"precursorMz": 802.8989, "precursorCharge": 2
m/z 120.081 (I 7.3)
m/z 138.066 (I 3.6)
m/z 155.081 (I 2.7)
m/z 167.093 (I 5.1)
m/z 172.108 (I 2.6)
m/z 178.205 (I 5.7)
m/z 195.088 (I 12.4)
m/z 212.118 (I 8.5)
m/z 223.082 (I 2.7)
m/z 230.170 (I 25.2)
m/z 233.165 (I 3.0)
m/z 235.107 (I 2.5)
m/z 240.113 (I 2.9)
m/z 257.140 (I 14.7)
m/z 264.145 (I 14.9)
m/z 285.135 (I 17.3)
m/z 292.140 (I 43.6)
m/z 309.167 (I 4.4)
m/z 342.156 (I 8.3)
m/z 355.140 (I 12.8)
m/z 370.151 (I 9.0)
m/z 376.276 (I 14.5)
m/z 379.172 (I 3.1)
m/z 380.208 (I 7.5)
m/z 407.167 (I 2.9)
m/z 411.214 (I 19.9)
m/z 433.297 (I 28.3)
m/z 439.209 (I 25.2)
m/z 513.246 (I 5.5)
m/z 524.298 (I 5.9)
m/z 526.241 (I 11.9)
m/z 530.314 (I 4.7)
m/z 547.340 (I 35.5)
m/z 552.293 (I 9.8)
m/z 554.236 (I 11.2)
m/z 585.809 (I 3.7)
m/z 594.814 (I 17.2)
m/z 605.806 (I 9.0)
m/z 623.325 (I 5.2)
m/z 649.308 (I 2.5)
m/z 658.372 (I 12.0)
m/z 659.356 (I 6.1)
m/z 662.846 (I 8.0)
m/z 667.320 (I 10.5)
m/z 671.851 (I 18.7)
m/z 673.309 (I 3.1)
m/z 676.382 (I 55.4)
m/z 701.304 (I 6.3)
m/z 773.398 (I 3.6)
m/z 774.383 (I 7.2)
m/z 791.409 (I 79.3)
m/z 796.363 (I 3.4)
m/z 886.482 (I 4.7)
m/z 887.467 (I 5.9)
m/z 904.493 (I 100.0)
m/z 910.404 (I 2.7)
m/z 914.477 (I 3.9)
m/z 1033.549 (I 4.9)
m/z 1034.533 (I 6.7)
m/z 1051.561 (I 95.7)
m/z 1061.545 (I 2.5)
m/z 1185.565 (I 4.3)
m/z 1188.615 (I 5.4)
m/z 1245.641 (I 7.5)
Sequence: FDPGHFLDENGK(+229.16)
Match confidence: 99%
Modified residues: a TMT 6/10/11-plex tag on K12
Chemical formula: C70[13C]4H106N17[15N]O22
Mass error: -0.1 ppm
Share of listed intensity explained: 85%
Backbone bonds with an ion: 10 of 11
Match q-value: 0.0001
Observed mass: 1603.783 Da
Assignments: imm F = 120.081, PG internal = 155.081, GH-CO internal = 167.093, GH internal = 195.088, cleaved tag = 230.170, a2 = 235.107, HF-CO internal = 257.140, HF internal = 285.135, PGH internal = 292.140, GHF internal = 342.156, y1 = 376.276, DPGH internal = 407.167, y2 = 433.297, PGHF internal = 439.209, HFLD internal = 513.246, a5 = 526.241, y3-NH3 = 530.314, y3 = 547.340, PGHFL internal = 552.293, b5 = 554.236, y8-H2O^2+ = 585.809, y8^2+ = 594.814, y9^2+ = 623.325, y4-H2O = 658.372, y4-NH3 = 659.356, y10-H2O^2+ = 662.846, PGHFLD internal = 667.320, y10^2+ = 671.851, a6 = 673.309, y4 = 676.382, b6 = 701.304, y5-H2O = 773.398, y5-NH3 = 774.383, y5 = 791.409, y6-H2O = 886.482, y6-NH3 = 887.467, y6 = 904.493, y7-H2O = 1033.549, y7-NH3 = 1034.533, y7 = 1051.561, y8 = 1188.615, y9 = 1245.641

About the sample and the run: Taxonomy: Mus musculus. Sample conditions: run type: fraction series; material: liver; genotype: Hlcs floxed; time: 24 h fasted; tmt mix: eGFP-injected control and iCre-injected Hlcs liver knockout; fraction: 18. Proteins were proteolysed with trypsin. Acquisition details: instrument Orbitrap Fusion Lumos, fragmentation HCD.